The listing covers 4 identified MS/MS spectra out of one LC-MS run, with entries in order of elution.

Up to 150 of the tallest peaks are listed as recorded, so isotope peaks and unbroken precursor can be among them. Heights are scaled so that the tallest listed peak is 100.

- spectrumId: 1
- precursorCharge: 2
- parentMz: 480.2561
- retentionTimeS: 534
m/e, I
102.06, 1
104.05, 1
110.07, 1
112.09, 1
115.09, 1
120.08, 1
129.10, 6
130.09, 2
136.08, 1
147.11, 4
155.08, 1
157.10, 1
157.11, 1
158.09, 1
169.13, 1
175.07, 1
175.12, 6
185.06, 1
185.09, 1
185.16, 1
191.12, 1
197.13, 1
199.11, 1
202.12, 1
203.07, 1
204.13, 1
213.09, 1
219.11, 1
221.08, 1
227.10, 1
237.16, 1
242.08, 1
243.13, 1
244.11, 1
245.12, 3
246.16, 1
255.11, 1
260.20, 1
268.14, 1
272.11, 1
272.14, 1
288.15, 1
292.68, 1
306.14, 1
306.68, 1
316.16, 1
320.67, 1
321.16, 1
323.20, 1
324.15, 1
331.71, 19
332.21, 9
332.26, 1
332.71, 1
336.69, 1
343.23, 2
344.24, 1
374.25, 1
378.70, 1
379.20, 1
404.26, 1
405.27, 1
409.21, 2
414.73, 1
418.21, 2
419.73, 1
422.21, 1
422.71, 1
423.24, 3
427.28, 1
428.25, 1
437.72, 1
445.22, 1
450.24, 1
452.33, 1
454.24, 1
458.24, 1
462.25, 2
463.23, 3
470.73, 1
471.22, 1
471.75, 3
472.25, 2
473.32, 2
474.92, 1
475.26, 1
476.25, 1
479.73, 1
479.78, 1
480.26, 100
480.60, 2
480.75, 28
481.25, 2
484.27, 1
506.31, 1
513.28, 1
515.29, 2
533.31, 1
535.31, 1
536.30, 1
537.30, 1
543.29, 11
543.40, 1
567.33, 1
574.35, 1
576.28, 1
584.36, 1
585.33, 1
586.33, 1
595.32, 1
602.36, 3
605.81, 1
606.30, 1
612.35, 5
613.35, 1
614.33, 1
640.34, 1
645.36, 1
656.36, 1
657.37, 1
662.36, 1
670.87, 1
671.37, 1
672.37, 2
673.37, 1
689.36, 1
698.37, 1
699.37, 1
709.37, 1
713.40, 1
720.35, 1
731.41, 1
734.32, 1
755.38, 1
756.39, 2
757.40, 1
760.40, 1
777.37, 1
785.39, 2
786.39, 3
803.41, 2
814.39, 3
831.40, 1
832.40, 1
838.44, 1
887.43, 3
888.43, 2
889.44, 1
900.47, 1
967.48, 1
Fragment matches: 175.12 -> y1 +R, 476.25 -> y4 +TAE, 672.37 -> y6 +PV, 336.69 -> y6++, 803.41 -> y7 +M, 288.15 -> b2 +RM, 484.27 -> b4 +PV, 656.36 -> b6 +TA, 785.39 -> b7 +E, 157.11 -> y1-H2O, 158.09 -> y1-NH3, 458.24 -> y4-H2O, 757.40 -> a7, 471.75 -> prec-NH3++, 480.26 -> prec++, 102.06 -> immonium E, 104.05 -> immonium M, 112.09 -> immonium R-NH3, 472.25 -> prec-NH3++ iso1, 673.37 -> y6 iso1
ID: RMPVTAER
Confidence in the match: 0.90
Runners-up: n/a

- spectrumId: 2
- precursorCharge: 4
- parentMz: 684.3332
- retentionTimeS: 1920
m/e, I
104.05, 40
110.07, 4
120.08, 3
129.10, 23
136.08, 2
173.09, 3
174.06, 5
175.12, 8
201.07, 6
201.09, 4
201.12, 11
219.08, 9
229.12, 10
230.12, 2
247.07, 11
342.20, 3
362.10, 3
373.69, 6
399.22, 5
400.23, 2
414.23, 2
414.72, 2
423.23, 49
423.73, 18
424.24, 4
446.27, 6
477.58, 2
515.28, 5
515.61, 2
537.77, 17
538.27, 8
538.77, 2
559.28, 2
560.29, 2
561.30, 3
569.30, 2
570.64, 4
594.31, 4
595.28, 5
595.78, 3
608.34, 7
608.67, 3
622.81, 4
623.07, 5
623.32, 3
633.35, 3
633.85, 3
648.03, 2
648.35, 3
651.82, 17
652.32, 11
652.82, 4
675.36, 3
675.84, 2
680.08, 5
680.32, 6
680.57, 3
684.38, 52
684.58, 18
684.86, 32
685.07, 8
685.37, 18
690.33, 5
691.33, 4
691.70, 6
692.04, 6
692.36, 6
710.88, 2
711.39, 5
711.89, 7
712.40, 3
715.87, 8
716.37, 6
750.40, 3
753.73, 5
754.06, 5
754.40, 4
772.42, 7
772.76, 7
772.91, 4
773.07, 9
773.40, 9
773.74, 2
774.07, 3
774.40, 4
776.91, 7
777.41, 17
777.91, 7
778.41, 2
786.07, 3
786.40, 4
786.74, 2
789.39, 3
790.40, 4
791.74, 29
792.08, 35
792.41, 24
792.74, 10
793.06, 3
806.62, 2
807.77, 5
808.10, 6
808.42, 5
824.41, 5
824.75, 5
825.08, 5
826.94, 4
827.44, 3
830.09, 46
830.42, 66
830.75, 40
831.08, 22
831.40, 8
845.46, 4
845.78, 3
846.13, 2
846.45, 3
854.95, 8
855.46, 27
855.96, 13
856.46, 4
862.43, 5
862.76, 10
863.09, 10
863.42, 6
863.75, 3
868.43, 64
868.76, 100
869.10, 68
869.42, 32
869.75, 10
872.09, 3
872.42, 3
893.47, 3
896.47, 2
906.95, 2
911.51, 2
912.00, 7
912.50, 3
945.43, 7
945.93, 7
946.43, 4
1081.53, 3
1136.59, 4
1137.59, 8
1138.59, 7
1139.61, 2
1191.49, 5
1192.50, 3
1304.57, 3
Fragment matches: 175.12 -> y1 +R, 446.27 -> y4 +AVT, 561.30 -> y5 +D, 845.46 -> y7 +QR, 423.23 -> y7++, 537.77 -> y9++ +ND, 595.28 -> y10++ +D, 651.82 -> y11++ +L, 715.87 -> y12++ +K, 477.58 -> y12+++, 772.42 -> y13++ +I, 515.28 -> y13+++, 648.03 -> y16+++ +RLE, 691.70 -> y17+++ +M, 753.73 -> y18+++ +W, 791.74 -> y20+++ +GG, 830.09 -> y21+++ +D, 622.81 -> y21++++, 868.43 -> y22+++ +D, 247.07 -> b2 +MD, 362.10 -> b3 +D, 1191.49 -> b10, 1304.57 -> b11 +I, 945.43 -> b16++, 414.23 -> y7-H2O++, 414.72 -> y7-NH3++, 219.08 -> a2, 201.12 -> internal VT, 104.05 -> immonium M, 423.73 -> y7++ iso1, 424.24 -> y7++ iso2, 515.61 -> y13+++ iso1, 538.27 -> y9++ iso1, 538.77 -> y9++ iso2, 595.78 -> y10++ iso1, 623.07 -> y21++++ iso1, 623.32 -> y21++++ iso2, 652.32 -> y11++ iso1, 652.82 -> y11++ iso2, 692.04 -> y17+++ iso1, 716.37 -> y12++ iso1, 754.06 -> y18+++ iso1, 754.40 -> y18+++ iso2, 772.91 -> y13++ iso1, 792.08 -> y20+++ iso1, 792.41 -> y20+++ iso2, 792.74 -> y20+++ iso3, 830.42 -> y21+++ iso1, 830.75 -> y21+++ iso2, 831.08 -> y21+++ iso3, 868.76 -> y22+++ iso1, 869.10 -> y22+++ iso2, 869.42 -> y22+++ iso3, 945.93 -> b16++ iso1, 946.43 -> b16++ iso2, 1192.50 -> b10 iso1
ID: MDDGGWMRLEIKLDNDQRDAVTR
Confidence in the match: 0.99
Runners-up: n/a
Likely also present: DLIGVMGVKPIHVMSPAER, 3+, precursor 683.71. Ions: 229.12 -> b2, 342.20 -> b3, 399.22 -> b4, 559.28 -> y5, 690.33 -> y6, 789.39 -> y7, 1136.59 -> y10

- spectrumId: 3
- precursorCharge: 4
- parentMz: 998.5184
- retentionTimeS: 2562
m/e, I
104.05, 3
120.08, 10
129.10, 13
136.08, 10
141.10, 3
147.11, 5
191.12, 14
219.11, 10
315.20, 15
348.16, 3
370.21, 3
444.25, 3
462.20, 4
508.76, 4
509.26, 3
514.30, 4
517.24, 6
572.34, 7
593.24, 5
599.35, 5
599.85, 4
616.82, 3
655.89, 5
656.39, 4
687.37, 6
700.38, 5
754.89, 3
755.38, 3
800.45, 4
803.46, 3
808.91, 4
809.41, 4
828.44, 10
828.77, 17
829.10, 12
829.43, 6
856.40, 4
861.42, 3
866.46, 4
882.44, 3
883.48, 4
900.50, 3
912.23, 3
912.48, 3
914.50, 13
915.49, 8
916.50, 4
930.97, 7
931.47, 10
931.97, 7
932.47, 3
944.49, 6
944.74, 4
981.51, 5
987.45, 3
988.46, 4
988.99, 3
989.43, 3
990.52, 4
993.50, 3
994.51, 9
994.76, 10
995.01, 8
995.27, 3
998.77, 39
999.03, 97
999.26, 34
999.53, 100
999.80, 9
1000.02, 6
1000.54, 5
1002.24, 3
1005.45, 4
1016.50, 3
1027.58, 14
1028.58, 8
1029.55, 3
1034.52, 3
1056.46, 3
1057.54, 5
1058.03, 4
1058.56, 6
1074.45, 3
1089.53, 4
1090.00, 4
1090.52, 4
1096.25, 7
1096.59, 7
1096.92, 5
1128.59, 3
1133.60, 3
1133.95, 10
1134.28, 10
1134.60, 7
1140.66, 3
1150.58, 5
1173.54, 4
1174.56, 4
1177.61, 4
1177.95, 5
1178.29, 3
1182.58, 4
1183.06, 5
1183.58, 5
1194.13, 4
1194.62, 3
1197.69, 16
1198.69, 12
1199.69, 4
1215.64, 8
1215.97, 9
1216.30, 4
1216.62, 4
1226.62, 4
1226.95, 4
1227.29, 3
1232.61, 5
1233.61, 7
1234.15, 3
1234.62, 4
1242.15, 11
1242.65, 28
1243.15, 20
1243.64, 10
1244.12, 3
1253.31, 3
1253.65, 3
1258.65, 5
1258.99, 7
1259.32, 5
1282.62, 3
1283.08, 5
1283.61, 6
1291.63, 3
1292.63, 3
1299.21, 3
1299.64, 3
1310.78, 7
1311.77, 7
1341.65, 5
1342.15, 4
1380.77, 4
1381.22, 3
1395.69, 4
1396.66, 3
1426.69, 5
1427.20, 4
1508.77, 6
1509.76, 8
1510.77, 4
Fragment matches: 147.11 -> y1 +K, 315.20 -> y3 +PA, 444.25 -> y4 +E, 572.34 -> y5 +K, 687.37 -> y6 +D, 800.45 -> y7 +L, 914.50 -> y8 +N, 1027.58 -> y9 +L, 514.30 -> y9++, 1140.66 -> y10 +I, 1197.69 -> y11 +G, 599.35 -> y11++, 1310.78 -> y12 +L, 655.89 -> y12++, 1057.54 -> y20++, 1242.15 -> y24++, 828.44 -> y24+++, 1133.60 -> y32+++, 219.11 -> b2 +AF, 348.16 -> b3 +E, 462.20 -> b4 +N, 593.24 -> b5 +M, 1005.45 -> b9, 1232.61 -> b11 +KV, 616.82 -> b11++, 1395.69 -> b12 +Y, 1508.77 -> b13 +L, 754.89 -> b13++, 1182.58 -> b22++, 1291.63 -> b24++ +MS, 861.42 -> b24+++, 1258.65 -> b35+++, 129.10 -> y1-H2O, 1233.61 -> y24-NH3++, 987.45 -> b9-H2O, 930.97 -> b17-NH3++, 1173.54 -> b22-H2O++, 1282.62 -> b24-H2O++, 1283.08 -> b24-NH3++, 191.12 -> a2, 370.21 -> internal PSGK, 104.05 -> immonium M, 120.08 -> immonium F, 136.08 -> immonium Y, 599.85 -> y11++ iso1, 656.39 -> y12++ iso1, 915.49 -> y8 iso1, 916.50 -> y8 iso2, 931.47 -> b17-NH3++ iso1, 931.97 -> b17-NH3++ iso2, 932.47 -> b17-NH3++ iso3, 1028.58 -> y9 iso1, 1198.69 -> y11 iso1, 1199.69 -> y11 iso2, 1242.65 -> y24++ iso1, 1243.15 -> y24++ iso2, 1258.99 -> b35+++ iso1, 1259.32 -> b35+++ iso2
ID: AFENMLNNAKVYLPSGKDAEGNMSVLGILNLDKEPAK
Confidence in the match: 0.99
Runners-up: n/a

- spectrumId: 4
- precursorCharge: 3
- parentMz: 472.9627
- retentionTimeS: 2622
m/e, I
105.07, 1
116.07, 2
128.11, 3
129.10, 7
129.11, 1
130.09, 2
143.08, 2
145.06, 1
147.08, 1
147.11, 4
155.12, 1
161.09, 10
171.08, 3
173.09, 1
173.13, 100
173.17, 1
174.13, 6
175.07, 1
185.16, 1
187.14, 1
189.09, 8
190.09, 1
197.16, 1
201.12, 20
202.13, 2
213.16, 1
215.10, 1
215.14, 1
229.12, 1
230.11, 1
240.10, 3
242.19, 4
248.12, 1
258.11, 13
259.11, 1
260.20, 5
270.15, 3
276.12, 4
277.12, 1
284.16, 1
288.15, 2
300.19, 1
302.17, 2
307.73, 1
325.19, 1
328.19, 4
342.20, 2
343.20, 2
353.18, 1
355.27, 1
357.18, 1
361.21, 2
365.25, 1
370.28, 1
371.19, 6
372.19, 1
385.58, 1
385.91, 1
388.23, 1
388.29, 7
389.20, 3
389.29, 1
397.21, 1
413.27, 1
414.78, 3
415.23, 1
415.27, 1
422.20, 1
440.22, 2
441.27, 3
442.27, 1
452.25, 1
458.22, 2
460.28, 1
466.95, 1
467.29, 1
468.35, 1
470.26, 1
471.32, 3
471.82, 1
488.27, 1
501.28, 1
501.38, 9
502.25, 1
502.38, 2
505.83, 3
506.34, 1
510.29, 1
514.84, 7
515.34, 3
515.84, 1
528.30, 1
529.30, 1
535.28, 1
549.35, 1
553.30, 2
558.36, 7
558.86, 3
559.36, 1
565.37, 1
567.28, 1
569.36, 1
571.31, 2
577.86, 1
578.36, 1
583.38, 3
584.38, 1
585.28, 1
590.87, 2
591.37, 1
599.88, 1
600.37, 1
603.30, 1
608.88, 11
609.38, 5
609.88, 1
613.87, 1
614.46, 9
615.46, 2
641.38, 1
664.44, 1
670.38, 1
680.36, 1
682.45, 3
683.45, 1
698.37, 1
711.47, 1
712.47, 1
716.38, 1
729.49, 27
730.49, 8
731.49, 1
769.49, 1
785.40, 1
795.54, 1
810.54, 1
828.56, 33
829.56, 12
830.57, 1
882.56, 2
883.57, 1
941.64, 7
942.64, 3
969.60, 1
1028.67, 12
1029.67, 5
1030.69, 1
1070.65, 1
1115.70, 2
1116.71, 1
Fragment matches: 147.11 -> y1 +K, 260.20 -> y2 +L, 388.29 -> y3 +K, 501.38 -> y4 +L, 614.46 -> y5 +I, 307.73 -> y5++, 729.49 -> y6 +D, 365.25 -> y6++, 828.56 -> y7 +V, 414.78 -> y7++, 941.64 -> y8 +I, 471.32 -> y8++, 1028.67 -> y9 +S, 514.84 -> y9++, 1115.70 -> y10 +S, 558.36 -> y10++, 608.88 -> y11++ +T, 201.12 -> b2 +SI, 302.17 -> b3 +T, 389.20 -> b4 +S, 129.10 -> y1-H2O, 130.09 -> y1-NH3, 242.19 -> y2-H2O, 370.28 -> y3-H2O, 711.47 -> y6-H2O, 810.54 -> y7-H2O, 505.83 -> y9-H2O++, 549.35 -> y10-H2O++, 599.88 -> y11-H2O++, 284.16 -> b3-H2O, 371.19 -> b4-H2O, 458.22 -> b5-H2O, 571.31 -> b6-H2O, 670.38 -> b7-H2O, 785.40 -> b8-H2O, 173.13 -> a2, 361.21 -> a4, 466.95 -> prec-H2O+++, 147.08 -> internal SS-CO, 161.09 -> internal TS-CO, 171.08 -> internal TS-H2O, 175.07 -> internal SS, 185.16 -> internal IV-CO, 187.14 -> internal IT-CO, 189.09 -> internal TS, 213.16 -> internal IV, 215.10 -> internal VD, 215.14 -> internal IT, 229.12 -> internal DI, 258.11 -> internal TSS-H2O, 270.15 -> internal SSI-H2O, 276.12 -> internal TSS, 288.15 -> internal SSI, 300.19 -> internal SIV, 328.19 -> internal IVD, 342.20 -> internal DIL, 355.27 -> internal ILK, 441.27 -> internal IVDI, 468.35 -> internal ILKL, 174.13 -> a2 iso1, 190.09 -> internal TS iso1, 202.13 -> b2 iso1, 259.11 -> internal TSS-H2O iso1, 277.12 -> internal TSS iso1, 372.19 -> b4-H2O iso1, 389.29 -> y3 iso1, 467.29 -> prec-H2O+++ iso1, 471.82 -> y8++ iso1, 502.38 -> y4 iso1, 506.34 -> y9-H2O++ iso1, 515.34 -> y9++ iso1, 515.84 -> y9++ iso2, 558.86 -> y10++ iso1, 559.36 -> y10++ iso2, 609.38 -> y11++ iso1, 609.88 -> y11++ iso2, 615.46 -> y5 iso1, 712.47 -> y6-H2O iso1, 730.49 -> y6 iso1, 731.49 -> y6 iso2, 829.56 -> y7 iso1, 830.57 -> y7 iso2, 942.64 -> y8 iso1, 1029.67 -> y9 iso1, 1030.69 -> y9 iso2, 1116.71 -> y10 iso1
ID: SITSSIVDILKLK
Confidence in the match: 0.99
Runners-up: n/a

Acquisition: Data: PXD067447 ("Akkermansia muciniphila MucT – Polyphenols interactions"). Species of origin: Akkermansia muciniphila ATCC BAA-835. Recorded for this sample: strain: MucT (ATCC BAA-835); material: cells; medium: basal medium; treatment: vehicle control; time: 12 h. Proteins were cut into peptides with trypsin. Spectra were acquired by HCD fragmentation; the instrument was Orbitrap Exploris 480.